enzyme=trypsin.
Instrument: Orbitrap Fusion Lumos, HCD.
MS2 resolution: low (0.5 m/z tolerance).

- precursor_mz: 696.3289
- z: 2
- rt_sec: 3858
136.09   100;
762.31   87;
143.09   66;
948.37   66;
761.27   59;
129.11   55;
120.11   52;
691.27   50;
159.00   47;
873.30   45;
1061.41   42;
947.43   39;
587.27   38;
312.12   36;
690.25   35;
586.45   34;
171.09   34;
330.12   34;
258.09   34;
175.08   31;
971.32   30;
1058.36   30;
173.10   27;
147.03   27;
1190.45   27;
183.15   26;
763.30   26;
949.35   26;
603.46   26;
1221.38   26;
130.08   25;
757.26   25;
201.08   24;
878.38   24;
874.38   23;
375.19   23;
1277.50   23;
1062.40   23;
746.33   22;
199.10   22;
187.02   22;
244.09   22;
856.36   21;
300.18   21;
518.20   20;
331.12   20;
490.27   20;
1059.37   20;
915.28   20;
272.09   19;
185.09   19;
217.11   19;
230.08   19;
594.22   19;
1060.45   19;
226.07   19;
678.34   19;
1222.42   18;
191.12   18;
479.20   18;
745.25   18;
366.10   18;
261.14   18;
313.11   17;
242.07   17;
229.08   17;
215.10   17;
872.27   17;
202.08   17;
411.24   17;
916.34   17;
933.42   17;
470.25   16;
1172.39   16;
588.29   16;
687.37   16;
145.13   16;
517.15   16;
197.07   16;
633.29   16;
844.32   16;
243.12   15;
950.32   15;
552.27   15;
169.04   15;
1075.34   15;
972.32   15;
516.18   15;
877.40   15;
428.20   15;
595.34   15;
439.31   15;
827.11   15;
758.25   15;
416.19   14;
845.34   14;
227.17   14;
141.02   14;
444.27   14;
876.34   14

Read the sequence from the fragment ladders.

The precursor sits at m/z 696.3289 with charge 2+, so the neutral mass is 1390.643 Da.

For the y series, read from the C-terminus and start from water plus a proton (19.018):
y1 147.03: +128.01 = K/Q
y2 261.14: +114.11 = N
y4 479.20: +218.06 = a gap consistent with A + F, or A + M(+15.99), or M + S
y5 594.22: +115.02 = D
y6 757.26: +163.04 = Y
y7 856.36: +99.10 = V
y8 971.32: +114.96 = D
y9 1058.36: +87.04 = S
y10 1221.38: +163.02 = Y
Beyond the last y ion, up to the whole peptide (MH+): 170.27 = a gap consistent with A + V, or G + L/I

Together the steps give {170.27}YSDVYD{218.06}N(K/Q), with each open stretch written as its mass.

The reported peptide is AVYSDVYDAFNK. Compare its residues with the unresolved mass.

Gap 170.27 -> AV (170.106)
Gap 218.06 -> AF (218.106)
Total: 1390.640 Da calculated, 1390.643 Da from the precursor.

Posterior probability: 99%
Assigned peaks: 120.11: F immonium, 129.11: y(1)-H2O+, 136.09: Y immonium, 143.09: a(2)+, 147.03: y(1)+, 171.09: b(2)+, 244.09: y(2)-NH3+, 261.14: y(2)+, 479.20: y(4)+, 518.20: b(5)-H2O+, 594.22: y(5)+, 687.37: p-H2O++, 757.26: y(6)+, 758.25: y(6)+ isotope, 856.36: y(7)+, 971.32: y(8)+, 972.32: y(8)+ isotope, 1058.36: y(9)+, 1059.37: y(9)+ isotope, 1221.38: y(10)+, 1222.42: y(10)+ isotope